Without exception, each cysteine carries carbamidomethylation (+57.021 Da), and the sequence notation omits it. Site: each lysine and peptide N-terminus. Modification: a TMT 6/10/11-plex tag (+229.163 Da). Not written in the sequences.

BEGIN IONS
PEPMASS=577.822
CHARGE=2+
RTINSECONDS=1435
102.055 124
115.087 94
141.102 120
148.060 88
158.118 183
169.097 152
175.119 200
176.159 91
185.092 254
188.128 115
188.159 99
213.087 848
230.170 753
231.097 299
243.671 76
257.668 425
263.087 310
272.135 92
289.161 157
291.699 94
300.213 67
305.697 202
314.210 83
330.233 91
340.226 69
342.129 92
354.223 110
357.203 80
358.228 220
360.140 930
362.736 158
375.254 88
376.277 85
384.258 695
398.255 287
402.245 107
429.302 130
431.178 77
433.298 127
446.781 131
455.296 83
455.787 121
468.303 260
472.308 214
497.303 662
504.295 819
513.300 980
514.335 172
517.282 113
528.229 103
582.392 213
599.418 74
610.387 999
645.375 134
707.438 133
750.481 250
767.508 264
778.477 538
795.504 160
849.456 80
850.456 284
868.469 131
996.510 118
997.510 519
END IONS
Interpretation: QRLPAPDE
How sure: 0.99
PTMs: only the fixed ones
Elemental formula: C47[13C]4H84N13[15N]O16
Intensity explained: 46%
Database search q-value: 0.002
Termini: one end was not made by the enzyme
Residues whose order the peaks leave open: none
Marked peaks:
148.06  y(1)
263.09  y(2)
360.14  y(3)
431.18  y(4)
528.23  y(5)
358.23  b(1)
514.34  b(2)
362.74  b(4)++
795.50  b(5)
398.26  b(5)++
446.78  b(6)++
504.30  b(7)++
342.13  y(3)-H2O
497.30  b(2)-NH3
610.39  b(3)-NH3
707.44  b(4)-NH3
354.22  b(4)-NH3++
778.48  b(5)-NH3
330.23  a(1)
599.42  a(3)
767.51  a(5)
102.06  imm E
230.17  whole tag

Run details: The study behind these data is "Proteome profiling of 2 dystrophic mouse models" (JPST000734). The sample material stems from Mus musculus. The proteins underwent trypsin digestion. Spectra from Q Exactive, fragmentation method HCD.